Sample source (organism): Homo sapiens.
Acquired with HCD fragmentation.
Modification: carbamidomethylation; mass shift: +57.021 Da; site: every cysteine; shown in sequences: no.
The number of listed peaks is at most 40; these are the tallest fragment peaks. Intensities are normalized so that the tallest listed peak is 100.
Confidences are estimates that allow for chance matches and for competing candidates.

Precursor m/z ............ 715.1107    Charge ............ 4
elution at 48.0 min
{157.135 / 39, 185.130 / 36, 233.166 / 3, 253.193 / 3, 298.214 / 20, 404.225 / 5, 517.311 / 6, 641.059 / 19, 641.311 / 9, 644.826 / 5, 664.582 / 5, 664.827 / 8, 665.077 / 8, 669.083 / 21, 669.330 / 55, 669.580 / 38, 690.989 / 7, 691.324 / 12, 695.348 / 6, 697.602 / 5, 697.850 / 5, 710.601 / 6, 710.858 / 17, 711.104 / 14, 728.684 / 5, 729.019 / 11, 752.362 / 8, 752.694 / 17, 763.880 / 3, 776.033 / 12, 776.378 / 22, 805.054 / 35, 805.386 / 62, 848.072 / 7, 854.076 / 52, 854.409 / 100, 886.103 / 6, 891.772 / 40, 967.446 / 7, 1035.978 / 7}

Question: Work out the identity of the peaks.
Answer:
* 404.23 = y3
* 517.31 = y4
* 644.83 = y11++
* 695.35 = y12++
* 763.88 = y13++
* 967.45 = y16++
* 1035.98 = y17++
* 690.99 = y17+++
* 728.68 = y18+++
* 752.36 = y19+++
* 805.05 = y21+++
* 854.08 = y22+++
* 891.77 = y23+++
* 669.08 = y23++++
* 185.13 = b2
* 298.21 = b3
* 157.14 = a2
* 710.60 = p-H2O++++
* 710.86 = p-NH3++++
* 669.33 = y23++++ isotope
* 669.58 = y23++++ 2nd isotope
* 691.32 = y17+++ isotope
* 711.10 = p-NH3++++ isotope
* 729.02 = y18+++ isotope
* 752.69 = y19+++ isotope
* 805.39 = y21+++ isotope
* 854.41 = y22+++ isotope

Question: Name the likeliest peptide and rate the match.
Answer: AIIFSAAIHDYEHTGTTNNFHIQTR
Reliability: 99%